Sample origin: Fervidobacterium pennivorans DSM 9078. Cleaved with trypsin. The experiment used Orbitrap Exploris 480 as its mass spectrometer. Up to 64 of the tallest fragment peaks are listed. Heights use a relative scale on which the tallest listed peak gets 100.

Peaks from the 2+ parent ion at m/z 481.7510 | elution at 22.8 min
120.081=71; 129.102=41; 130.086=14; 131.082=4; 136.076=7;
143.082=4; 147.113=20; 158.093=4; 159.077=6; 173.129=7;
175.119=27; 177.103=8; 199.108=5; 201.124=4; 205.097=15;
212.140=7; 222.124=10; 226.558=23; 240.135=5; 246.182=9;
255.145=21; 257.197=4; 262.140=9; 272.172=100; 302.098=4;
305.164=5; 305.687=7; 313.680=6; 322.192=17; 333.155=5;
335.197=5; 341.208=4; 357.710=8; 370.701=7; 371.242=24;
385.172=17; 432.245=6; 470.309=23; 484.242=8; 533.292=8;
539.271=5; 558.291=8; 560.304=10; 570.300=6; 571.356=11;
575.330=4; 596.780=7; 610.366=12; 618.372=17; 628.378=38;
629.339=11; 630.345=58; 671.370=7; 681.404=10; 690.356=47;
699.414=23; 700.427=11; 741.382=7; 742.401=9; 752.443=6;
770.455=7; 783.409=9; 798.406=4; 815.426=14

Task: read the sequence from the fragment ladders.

Precursor m/z 481.7510, charge 2+, neutral mass 961.487 Da.

y-ion ladder, read starting at the C-terminus, from H2O plus a proton (19.018):
y1 147.113: +128.095 = K
y2 246.182: +99.069 = V
y(n) 432.245: +186.063 = possibly W, or A + D, or E + G
y(n) 533.292: +101.047 = T
y(n) 630.345: +97.053 = P
y(n) 815.426: +185.081 = possibly A + N, or G + Q
Mass difference, last y ion to MH+: 147.07 = F

b ions: N-terminus first, starting mass one proton (1.007):
b2 205.097: +204.090 = possibly F + G
b3 333.155: +128.058 = Q

Given the precursor mass, the b ion at 205.097 and the y ion at 815.426 break bonds that are 57.02 apart: G

Combined: FGQPT<gap 186.063>VK. These steps give only the mass of each gap.

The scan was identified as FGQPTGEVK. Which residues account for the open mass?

GE accounts for the 186.063 gap (calc. 186.064).
Whole peptide: calculated 961.487 Da, measured 961.487.

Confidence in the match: 99%
Peak labels: {"120.081": "imm(F)", "630.345": "y6", "129.102": "y1-H2O", "147.113": "y1", "385.172": "internal-PTGE", "205.097": "b2", "130.086": "y1-NH3", "815.426": "y8", "246.182": "y2", "484.242": "internal-PTGEV", "177.103": "a2", "533.292": "y5", "741.382": "y7-NH3", "370.701": "y7-H2O++", "432.245": "y4", "305.164": "a3", "333.155": "b3", "798.406": "y8-NH3"}